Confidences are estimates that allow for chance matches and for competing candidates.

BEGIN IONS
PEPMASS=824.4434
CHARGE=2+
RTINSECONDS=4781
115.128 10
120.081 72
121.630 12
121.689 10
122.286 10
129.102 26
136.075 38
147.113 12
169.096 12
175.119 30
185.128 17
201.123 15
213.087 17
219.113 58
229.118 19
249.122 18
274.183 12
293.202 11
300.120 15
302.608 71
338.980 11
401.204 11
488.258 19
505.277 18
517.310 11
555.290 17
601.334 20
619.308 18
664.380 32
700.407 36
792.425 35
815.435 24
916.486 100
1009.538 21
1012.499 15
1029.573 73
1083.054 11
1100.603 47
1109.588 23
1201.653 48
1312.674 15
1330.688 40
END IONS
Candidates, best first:
1. FAVETAITDVINAQR (very likely)
Mods: none
Chemical formula: C72H118N20O24
Calculated monoisotopic mass: 1646.8628 Da
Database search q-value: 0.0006
From protein: UDP-glucose 4-epimerase (ASPBRDRAFT_190464, A0A1L9UZN8)
Protein positions: 161-175
Protein's organism: Aspergillus brasiliensis
Order taken from the database: F1-A2, N12-Q14
Marked peaks: {"916.486": "y8+", "1029.573": "y9+", "120.081": "imm. F", "219.113": "b2+", "1201.653": "y11+", "1100.603": "y10+", "1330.688": "y12+", "700.407": "y6+", "175.119": "y1+", "815.435": "y7+", "601.334": "y5+", "229.118": "internal VE", "488.258": "y4+", "619.308": "b6+", "185.128": "internal AI", "1312.674": "y12-H2O+", "201.123": "internal VE-CO", "401.204": "internal AVET"}

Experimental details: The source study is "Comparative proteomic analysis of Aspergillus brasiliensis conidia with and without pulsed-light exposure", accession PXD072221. In terms of species, the sample is from Aspergillus brasiliensis CBS 101740. The sample: strain: CBS 101740; material: conidia; treatment: untreated control; dose: 0 J/cm2. Digestion: trypsin. Which instrument? Q Exactive HF.